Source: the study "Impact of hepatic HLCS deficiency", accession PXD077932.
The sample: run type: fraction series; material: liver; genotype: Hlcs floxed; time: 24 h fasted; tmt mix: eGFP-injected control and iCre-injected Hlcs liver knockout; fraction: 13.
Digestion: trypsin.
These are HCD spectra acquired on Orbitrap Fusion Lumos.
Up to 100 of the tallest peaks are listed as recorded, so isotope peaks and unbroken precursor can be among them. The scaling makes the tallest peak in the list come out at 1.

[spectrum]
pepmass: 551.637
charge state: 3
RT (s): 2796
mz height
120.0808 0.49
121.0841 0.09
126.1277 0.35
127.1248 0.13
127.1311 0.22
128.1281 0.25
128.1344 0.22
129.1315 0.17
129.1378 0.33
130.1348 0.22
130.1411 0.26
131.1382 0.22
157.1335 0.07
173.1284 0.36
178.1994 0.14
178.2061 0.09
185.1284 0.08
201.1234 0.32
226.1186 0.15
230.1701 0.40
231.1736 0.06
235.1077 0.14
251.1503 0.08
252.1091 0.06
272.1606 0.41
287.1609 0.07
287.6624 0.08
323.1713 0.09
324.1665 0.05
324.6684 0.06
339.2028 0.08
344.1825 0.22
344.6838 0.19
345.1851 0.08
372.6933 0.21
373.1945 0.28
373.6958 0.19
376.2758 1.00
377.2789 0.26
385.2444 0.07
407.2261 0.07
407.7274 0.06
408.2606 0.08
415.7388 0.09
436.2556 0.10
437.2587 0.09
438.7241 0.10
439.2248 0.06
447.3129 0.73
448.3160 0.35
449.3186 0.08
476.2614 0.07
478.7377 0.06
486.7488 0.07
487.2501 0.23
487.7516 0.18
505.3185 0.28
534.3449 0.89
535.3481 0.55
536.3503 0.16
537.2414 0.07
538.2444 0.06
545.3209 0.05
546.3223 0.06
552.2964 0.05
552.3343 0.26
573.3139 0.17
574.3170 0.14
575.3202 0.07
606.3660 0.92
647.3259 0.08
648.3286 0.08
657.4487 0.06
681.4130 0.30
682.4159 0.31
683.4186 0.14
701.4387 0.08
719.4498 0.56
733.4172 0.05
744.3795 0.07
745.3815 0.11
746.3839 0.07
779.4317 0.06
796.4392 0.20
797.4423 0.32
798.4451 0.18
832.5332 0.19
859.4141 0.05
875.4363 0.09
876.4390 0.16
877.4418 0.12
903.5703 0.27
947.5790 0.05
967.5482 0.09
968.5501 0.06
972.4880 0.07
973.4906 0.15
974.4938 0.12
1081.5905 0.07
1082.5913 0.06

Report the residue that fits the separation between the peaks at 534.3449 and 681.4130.
The separation is 147.0681, consistent with phenylalanine (F) at residue mass 147.0684.

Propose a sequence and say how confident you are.
* PPQLHNGLDFSAK(+229.16) (prob. 99%)

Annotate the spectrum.
- 376.2758: y1
- 447.3129: y2
- 534.3449: y3
- 681.4130: y4
- 796.4392: y5
- 323.1713: b3
- 436.2556: b4
- 573.3139: b5
- 287.1609: b5²⁺
- 344.1825: b6²⁺
- 744.3795: b7
- 372.6933: b7²⁺
- 972.4880: b9
- 486.7488: b9²⁺
- 408.2606: a4
- 545.3209: a5
- 339.2028: int(PQL)
- 476.2614: int(PQLH)
- 647.3259: int(PQLHNG)
- 120.0808: immonium F
- 230.1701: intact tag
- 126.1277: tag reporter
- 127.1248: tag reporter
- 127.1311: tag reporter
- 128.1281: tag reporter
- 128.1344: tag reporter
- 129.1315: tag reporter
- 129.1378: tag reporter
- 130.1348: tag reporter
- 130.1411: tag reporter
- 131.1382: tag reporter
- 121.0841: immonium F M+1
- 231.1736: intact tag M+1
- 344.6838: b6²⁺ M+1
- 345.1851: b6²⁺ M+2
- 377.2789: y1 M+1
- 448.3160: y2 M+1
- 449.3186: y2 M+2
- 535.3481: y3 M+1
- 536.3503: y3 M+2

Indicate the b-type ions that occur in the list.
b3, b4, b5, b6, b7 and b9.

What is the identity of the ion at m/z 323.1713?
What appears at m/z 323.1713 is b3, namely the first 3 residues (PPQ), charge 1+.